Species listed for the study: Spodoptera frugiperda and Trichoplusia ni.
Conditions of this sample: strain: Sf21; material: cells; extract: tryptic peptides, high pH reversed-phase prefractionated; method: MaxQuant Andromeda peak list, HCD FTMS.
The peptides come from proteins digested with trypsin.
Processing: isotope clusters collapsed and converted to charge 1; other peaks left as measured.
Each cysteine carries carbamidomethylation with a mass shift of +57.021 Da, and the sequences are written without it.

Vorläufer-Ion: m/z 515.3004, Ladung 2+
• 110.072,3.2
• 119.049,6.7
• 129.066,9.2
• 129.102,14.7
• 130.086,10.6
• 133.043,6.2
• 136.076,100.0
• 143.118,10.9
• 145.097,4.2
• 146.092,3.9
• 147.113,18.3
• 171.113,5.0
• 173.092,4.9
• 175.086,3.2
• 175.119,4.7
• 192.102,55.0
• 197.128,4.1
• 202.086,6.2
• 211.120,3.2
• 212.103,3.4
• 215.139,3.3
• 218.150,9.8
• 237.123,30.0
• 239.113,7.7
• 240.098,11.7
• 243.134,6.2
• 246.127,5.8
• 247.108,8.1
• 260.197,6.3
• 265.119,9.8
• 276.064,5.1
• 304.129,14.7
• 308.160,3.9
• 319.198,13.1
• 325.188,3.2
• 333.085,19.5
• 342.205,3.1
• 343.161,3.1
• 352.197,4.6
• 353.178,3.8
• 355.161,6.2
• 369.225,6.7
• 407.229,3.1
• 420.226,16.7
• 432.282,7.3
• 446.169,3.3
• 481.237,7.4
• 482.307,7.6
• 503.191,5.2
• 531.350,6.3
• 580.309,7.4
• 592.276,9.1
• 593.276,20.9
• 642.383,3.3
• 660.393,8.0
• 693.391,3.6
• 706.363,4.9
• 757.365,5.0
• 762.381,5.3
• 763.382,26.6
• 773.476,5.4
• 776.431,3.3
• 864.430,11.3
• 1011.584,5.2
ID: QQIEVLTAK, probability 99%
Precursor error: -0.4 ppm | Matched intensity: 23% | Backbone bonds with an ion: 7 of 8 | Residues whose order the peaks leave open: none
Fragment assignments: {"y1": 147.113, "y1-H2O": 129.102, "y3": 319.198, "b2-NH3": 240.098, "y1-NH3": 130.086, "y2": 218.150, "y6": 660.393, "b2-H2O": 239.113, "b4-H2O": 481.237, "b5-H2O": 580.309, "y4": 432.282, "y5": 531.350, "y7": 773.476, "b3-H2O": 352.197, "b3-NH3": 353.178, "b6-H2O": 693.391, "y6-H2O": 642.383, "internal-IEV": 342.205}